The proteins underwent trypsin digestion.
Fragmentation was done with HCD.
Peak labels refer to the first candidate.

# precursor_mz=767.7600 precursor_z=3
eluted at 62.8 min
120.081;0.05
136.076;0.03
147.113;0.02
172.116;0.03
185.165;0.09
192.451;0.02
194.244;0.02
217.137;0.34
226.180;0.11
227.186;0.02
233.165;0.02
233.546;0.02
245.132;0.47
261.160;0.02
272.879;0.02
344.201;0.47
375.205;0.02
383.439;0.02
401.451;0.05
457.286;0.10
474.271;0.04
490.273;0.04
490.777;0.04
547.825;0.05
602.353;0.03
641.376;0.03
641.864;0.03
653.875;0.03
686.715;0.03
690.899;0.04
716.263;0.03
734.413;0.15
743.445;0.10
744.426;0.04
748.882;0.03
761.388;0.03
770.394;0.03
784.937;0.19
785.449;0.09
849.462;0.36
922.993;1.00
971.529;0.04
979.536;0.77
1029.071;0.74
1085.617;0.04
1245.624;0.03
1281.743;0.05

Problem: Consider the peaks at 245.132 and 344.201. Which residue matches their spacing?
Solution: With a residue mass of 99.068, valine (V) matches the gap of 99.069.

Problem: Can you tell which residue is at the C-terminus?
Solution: Lysine [K].

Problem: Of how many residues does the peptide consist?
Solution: The peptide is 20 residues long.

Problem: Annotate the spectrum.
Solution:
- 147.11: y1
- 602.35: y5
- 690.90: y12++
- 734.41: y13++
- 784.94: y14++
- 849.46: y15++
- 922.99: y16++
- 979.54: y17++
- 1029.07: y18++
- 1085.62: y19++
- 245.13: b2
- 344.20: b3
- 457.29: b4
- 217.14: a2
- 233.17: internal-LF-CO
- 261.16: internal-LF
- 120.08: immonium F
- 136.08: immonium Y

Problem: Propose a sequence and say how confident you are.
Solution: MLVLFETSVGYAIFKVLNEK
Match confidence: 0.99
Lower-ranked matches: none in contention

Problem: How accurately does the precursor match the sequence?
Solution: Calculated m/z 767.7570 implies an error of +4.0 ppm.

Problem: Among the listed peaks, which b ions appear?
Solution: b2, b3 and b4.

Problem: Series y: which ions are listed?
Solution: y1, y5, y12, y13, y14, y15, y16, y17, y18 and y19.

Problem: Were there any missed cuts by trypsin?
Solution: Cleavage did not occur after K15; the total is 1.